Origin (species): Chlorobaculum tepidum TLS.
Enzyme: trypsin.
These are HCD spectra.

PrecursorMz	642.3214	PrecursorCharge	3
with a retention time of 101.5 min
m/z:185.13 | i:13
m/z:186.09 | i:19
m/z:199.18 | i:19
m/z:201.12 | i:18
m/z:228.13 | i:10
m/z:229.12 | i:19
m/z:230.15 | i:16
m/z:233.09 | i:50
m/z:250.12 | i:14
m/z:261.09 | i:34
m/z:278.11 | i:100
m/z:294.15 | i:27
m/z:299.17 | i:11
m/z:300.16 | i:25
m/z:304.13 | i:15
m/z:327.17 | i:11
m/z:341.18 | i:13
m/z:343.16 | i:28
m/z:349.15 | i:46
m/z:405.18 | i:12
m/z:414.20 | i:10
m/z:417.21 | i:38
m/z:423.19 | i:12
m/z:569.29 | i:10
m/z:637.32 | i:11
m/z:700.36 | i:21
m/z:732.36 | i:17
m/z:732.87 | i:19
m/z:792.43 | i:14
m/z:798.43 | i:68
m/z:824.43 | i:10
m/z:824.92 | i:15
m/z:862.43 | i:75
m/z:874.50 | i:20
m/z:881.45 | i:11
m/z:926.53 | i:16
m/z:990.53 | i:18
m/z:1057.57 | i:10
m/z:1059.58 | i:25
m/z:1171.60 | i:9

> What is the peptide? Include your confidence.
YNAIDLNMKPQTIEM(+15.99)K
Chance of being right: 99%

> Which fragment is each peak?
m/z 185.13: int AI
m/z 186.09: int NA
m/z 201.12: int ID-CO
m/z 228.13: int LN
m/z 229.12: int ID
m/z 230.15: y2-CH4SO
m/z 250.12: a2
m/z 261.09: b2-NH3
m/z 278.11: b2
m/z 294.15: y2
m/z 299.17: int NAI
m/z 300.16: int AID
m/z 327.17: int PQT
m/z 343.16: int DLN
m/z 349.15: b3
m/z 405.18: y3-H2O
m/z 414.20: int NAID
m/z 423.19: y3
m/z 569.29: int PQTIE
m/z 637.32: y5
m/z 700.36: y12-CH4SO 2+
m/z 732.36: y12 2+
m/z 732.87: y12 2+ M+1
m/z 792.43: y14-CH4SO 2+
m/z 798.43: y7-CH4SO
m/z 824.43: y14 2+
m/z 824.92: y14 2+ M+1
m/z 862.43: y7
m/z 881.45: y15 2+
m/z 926.53: y8-CH4SO
m/z 990.53: y8
m/z 1057.57: y9-CH4SO

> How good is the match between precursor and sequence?
Theoretical m/z 642.3218; mass error -0.5 ppm.

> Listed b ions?
b2 and b3.

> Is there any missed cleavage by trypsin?
Zero.

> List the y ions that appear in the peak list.
y2, y3, y5, y7, y8, y12, y14 and y15.